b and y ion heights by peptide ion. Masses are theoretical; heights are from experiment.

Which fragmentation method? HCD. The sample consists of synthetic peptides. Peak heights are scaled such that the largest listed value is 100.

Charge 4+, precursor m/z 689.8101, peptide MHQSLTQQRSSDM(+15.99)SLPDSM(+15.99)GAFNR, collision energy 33
(175.119, 12) <y1>,
(269.107, 78) <b2>,
(397.165, 28) <b3>,
(436.230, 10) <y3>,
(505.722, 95) <y9++>,
(507.267, 5) <y4>,
(562.264, 12) <y10++>,
(564.289, 48) <y5>,
(597.281, 9) <b5>,
(599.293, 7) <b10++>,
(642.809, 8) <b11++>,
(700.323, 58) <b12++>,
(711.324, 10) <y6>,
(773.840, 47) <b13++>,
(774.337, 34) <b21+++>,
(798.356, 33) <y7>,
(817.357, 59) <b14++>,
(826.388, 14) <b7>,
(873.898, 16) <b15++>,
(913.383, 21) <y8>,
(922.425, 10) <b16++>,
(1010.436, 100) <y9>

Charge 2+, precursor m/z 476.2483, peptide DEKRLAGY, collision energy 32
(182.081, 100) <y1>,
(239.103, 60) <y2>,
(245.077, 13) <b2>,
(310.140, 7) <y3>,
(321.682, 3) <b5++>,
(354.214, 43) <y6++>,
(357.201, 8) <b6++>,
(385.711, 6) <b7++>,
(418.735, 68) <y7++>,
(423.224, 2) <y4>,
(529.273, 18) <b4>,
(579.325, 59) <y5>,
(642.357, 11) <b5>,
(707.420, 69) <y6>,
(713.394, 25) <b6>,
(770.416, 25) <b7>,
(836.462, 7) <y7>

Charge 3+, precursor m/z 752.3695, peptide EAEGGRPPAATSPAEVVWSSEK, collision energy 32
(147.113, 18) <y1>,
(201.087, 37) <b2>,
(276.155, 9) <y2>,
(330.130, 5) <b3>,
(363.187, 29) <y3>,
(368.187, 8) <y6++>,
(450.219, 47) <y4>,
(519.254, 4) <b11++>,
(562.770, 4) <b12++>,
(566.288, 72) <y10++>,
(600.274, 19) <b6>,
(609.804, 13) <y11++>,
(611.297, 9) <b13++>,
(636.299, 95) <y5>,
(697.326, 9) <b7>,
(735.367, 78) <y6>,
(834.436, 52) <y7>,
(865.416, 8) <b9>,
(934.979, 10) <y18++>,
(936.453, 27) <b10>,
(963.478, 90) <y8>,
(963.489, 90) <y19++>,
(990.477, 7) <b20++>,
(1028.011, 41) <y20++>,
(1034.515, 50) <y9>,
(1037.501, 19) <b11>,
(1063.529, 13) <y21++>,
(1124.533, 41) <b12>,
(1131.568, 100) <y10>,
(1218.600, 18) <y11>,
(1319.648, 10) <y12>

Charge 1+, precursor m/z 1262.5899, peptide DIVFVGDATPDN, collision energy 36
(229.118, 91) <b2>,
(248.088, 11) <y2>,
(328.187, 100) <b3>,
(345.140, 59) <y3>,
(446.188, 9) <y4>,
(475.255, 18) <b4>,
(574.324, 3) <b5>

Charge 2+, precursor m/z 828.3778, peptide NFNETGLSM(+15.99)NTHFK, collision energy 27
(147.113, 10) <y1>,
(262.119, 87) <b2>,
(294.181, 31) <y2>,
(376.162, 28) <b3>,
(431.240, 24) <y3>,
(497.245, 2) <y8++>,
(505.204, 40) <b4>,
(532.288, 11) <y4>,
(576.279, 13) <y10++>,
(606.252, 15) <b5>,
(640.801, 6) <y11++>,
(646.331, 18) <y5>,
(663.273, 8) <b6>,
(681.791, 1) <b12++>,
(697.822, 59) <y12++>,
(755.325, 4) <b13++>,
(771.356, 23) <y13++>,
(776.357, 47) <b7>,
(793.366, 22) <y6>,
(863.389, 6) <b8>,
(880.398, 87) <y7>,
(993.482, 23) <y8>,
(1050.504, 100) <y9>,
(1151.551, 95) <y10>,
(1225.515, 2) <b11>,
(1280.594, 37) <y11>,
(1362.574, 8) <b12>,
(1394.637, 44) <y12>

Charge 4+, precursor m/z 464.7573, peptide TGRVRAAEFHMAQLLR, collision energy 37
(158.092, 6) <b3++>,
(159.076, 3) <b2>,
(175.119, 28) <y1>,
(285.677, 4) <b5++>,
(288.203, 9) <y2>,
(315.178, 3) <b3>,
(321.196, 1) <b6++>,
(356.714, 5) <b7++>,
(375.869, 9) <b10+++>,
(401.287, 16) <y3>,
(414.246, 1) <b4>,
(419.549, 2) <b11+++>,
(421.236, 100) <b8++>,
(434.745, 3) <y7++>,
(443.228, 2) <b12+++>,
(485.914, 2) <b13+++>,
(494.770, 69) <b9++>,
(508.279, 1) <y8++>,
(529.346, 27) <y4>,
(563.299, 63) <b10++>,
(600.383, 58) <y5>,
(608.319, 2) <y10++>,
(628.819, 5) <b11++>,
(664.338, 5) <b12++>,
(712.421, 1) <b7>,
(728.367, 3) <b13++>,
(731.423, 24) <y6>,
(841.451, 3) <b15++>,
(841.464, 3) <b8>,
(868.482, 1) <y7>,
(988.532, 5) <b9>

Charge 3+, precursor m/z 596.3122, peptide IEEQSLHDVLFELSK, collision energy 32
(147.113, 26) <y1>,
(234.145, 64) <y2>,
(243.134, 72) <b2>,
(347.229, 37) <y3>,
(368.716, 1) <y6++>,
(372.177, 5) <b3>,
(419.209, 1) <b7++>,
(476.271, 20) <y4>,
(476.722, 5) <b8++>,
(500.235, 1) <b4>,
(526.256, 5) <b9++>,
(544.293, 33) <y9++>,
(582.798, 1) <b10++>,
(587.267, 3) <b5>,
(600.835, 8) <y10++>,
(623.340, 27) <y5>,
(644.351, 21) <y11++>,
(656.333, 1) <b11++>,
(708.380, 16) <y12++>,
(736.424, 22) <y6>,
(772.901, 72) <y13++>,
(777.396, 1) <b13++>,
(820.912, 1) <b14++>,
(835.492, 15) <y7>,
(837.410, 100) <b7>,
(837.423, 100) <y14++>,
(950.519, 30) <y8>,
(952.437, 2) <b8>,
(1051.505, 15) <b9>,
(1087.578, 34) <y9>,
(1164.589, 3) <b10>,
(1200.662, 7) <y10>,
(1287.694, 9) <y11>,
(1311.658, 3) <b11>,
(1415.753, 1) <y12>,
(1440.701, 4) <b12>